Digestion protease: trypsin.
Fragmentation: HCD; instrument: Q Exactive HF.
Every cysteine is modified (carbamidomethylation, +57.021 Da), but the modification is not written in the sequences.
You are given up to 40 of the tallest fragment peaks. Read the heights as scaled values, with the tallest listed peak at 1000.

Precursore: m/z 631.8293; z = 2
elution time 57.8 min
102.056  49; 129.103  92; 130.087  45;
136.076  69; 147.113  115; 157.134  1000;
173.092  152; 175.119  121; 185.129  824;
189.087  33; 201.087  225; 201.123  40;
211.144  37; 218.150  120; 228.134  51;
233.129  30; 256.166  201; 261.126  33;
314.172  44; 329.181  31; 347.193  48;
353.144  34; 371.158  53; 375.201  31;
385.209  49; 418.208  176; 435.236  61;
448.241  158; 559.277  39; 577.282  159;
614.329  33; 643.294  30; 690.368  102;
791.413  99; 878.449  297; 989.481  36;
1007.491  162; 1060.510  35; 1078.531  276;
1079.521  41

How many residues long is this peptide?
Residues: 12.

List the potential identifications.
{"ALAESTIETEAK": "99%"}

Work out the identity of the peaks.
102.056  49 immonium E; 129.103  92 y(1)-H2O; 130.087  45 y(1)-NH3;
136.076  69 ?; 147.113  115 y(1); 157.134  1000 a(2);
173.092  152 int. AE-CO; 175.119  121 ?; 185.129  824 b(2);
189.087  33 int. ST; 201.087  225 int. AE; 201.123  40 y(2)-NH3;
211.144  37 ?; 218.150  120 y(2); 228.134  51 ?;
233.129  30 ?; 256.166  201 b(3); 261.126  33 ?;
314.172  44 int. LAE; 329.181  31 y(3)-H2O; 347.193  48 y(3);
353.144  34 ?; 371.158  53 ?; 375.201  31 ?;
385.209  49 b(4); 418.208  176 ?; 435.236  61 ?;
448.241  158 y(4); 559.277  39 y(5)-H2O; 577.282  159 y(5);
614.329  33 ?; 643.294  30 ?; 690.368  102 y(6);
791.413  99 y(7); 878.449  297 y(8); 989.481  36 y(9)-H2O;
1007.491  162 y(9); 1060.510  35 y(10)-H2O; 1078.531  276 y(10);
1079.521  41 ?

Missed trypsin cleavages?
Zero.

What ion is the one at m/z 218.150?
m/z 218.150 is y(2): the last 2 residues (AK), charge 1+.